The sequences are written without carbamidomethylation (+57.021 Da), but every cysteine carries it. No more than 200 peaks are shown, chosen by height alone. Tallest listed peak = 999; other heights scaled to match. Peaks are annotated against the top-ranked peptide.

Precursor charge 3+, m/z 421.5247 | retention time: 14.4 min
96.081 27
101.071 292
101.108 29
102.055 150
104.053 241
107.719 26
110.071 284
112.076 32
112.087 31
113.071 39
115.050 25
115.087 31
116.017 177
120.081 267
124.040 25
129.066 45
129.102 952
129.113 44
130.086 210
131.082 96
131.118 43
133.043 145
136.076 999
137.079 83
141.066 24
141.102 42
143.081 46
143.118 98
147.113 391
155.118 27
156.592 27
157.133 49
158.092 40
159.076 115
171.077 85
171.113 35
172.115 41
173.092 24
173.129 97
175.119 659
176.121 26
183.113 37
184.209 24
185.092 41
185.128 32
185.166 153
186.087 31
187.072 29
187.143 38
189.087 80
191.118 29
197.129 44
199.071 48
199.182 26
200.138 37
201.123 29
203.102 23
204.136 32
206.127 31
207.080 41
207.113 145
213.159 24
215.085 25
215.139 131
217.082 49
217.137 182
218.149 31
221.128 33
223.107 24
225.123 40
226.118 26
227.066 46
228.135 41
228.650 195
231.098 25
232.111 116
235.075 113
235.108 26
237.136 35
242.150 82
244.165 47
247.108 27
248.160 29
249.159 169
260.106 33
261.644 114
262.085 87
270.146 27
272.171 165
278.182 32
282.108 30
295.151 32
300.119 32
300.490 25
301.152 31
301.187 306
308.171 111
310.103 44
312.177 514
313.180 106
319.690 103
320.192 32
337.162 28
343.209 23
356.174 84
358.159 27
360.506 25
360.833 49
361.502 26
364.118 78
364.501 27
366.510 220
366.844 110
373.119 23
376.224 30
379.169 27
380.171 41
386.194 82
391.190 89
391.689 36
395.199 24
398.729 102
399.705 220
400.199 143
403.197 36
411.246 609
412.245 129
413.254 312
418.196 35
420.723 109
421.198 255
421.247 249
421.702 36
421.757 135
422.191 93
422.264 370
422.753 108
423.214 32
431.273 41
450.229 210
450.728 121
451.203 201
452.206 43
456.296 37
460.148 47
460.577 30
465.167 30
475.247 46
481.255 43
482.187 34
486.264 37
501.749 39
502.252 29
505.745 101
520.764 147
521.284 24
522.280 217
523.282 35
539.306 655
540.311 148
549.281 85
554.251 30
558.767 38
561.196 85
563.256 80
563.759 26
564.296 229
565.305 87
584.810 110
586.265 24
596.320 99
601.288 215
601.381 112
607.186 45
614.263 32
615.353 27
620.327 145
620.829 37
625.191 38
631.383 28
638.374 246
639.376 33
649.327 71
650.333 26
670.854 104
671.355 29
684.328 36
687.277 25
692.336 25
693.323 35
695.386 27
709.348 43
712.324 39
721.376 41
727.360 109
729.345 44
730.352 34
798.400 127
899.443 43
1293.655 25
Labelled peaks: 175.119 -> y1, 312.177 -> y2, 156.592 -> y2++, 411.246 -> y3, 206.127 -> y3++, 539.306 -> y4, 638.374 -> y5, 319.690 -> y5++, 798.400 -> y6, 399.705 -> y6++, 899.443 -> y7, 450.229 -> y7++, 300.490 -> y7+++, 235.075 -> b2, 364.118 -> b3, 465.167 -> b4, 625.191 -> b5, 158.092 -> y1-NH3, 295.151 -> y2-NH3, 522.280 -> y4-NH3, 261.644 -> y4-NH3++, 391.190 -> y6-NH3++, 505.745 -> y8-H2O++, 171.077 -> b2-CH4SO, 300.119 -> b3-CH4SO, 561.196 -> b5-CH4SO, 607.186 -> b5-H2O, 207.080 -> a2, 101.071 -> Imm-Q, 102.055 -> Imm-E, 104.053 -> Imm-M, 110.071 -> Imm-H, 112.087 -> Imm-R-NH3, 129.113 -> Imm-R, 133.043 -> Imm-C(cam), 176.121 -> y1 13C, 313.180 -> y2 13C, 320.192 -> y5++ 13C, 391.689 -> y6-NH3++ 13C, 412.245 -> y3 13C, 450.728 -> y7++ 13C, 523.282 -> y4-NH3 13C, 540.311 -> y4 13C, 639.376 -> y5 13C
Best candidate: M(ox)SETCVQVHR
Posterior probability: 0.99
Formula: C49H83N17O18S2
Theoretical neutral mass: 1261.5543 Da
Mass error: -1.6 ppm
Bond coverage: 8 of 9
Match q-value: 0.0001
From protein: Pancreatic secretory granule membrane major glycoprotein GP2 (GP2, P55259)
Protein positions: 103-112
Protein's organism: Homo sapiens
Observed mass: 1261.552 Da
Stretches of unproven order: M1-S2

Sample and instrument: Proteins were subjected to digestion with trypsin.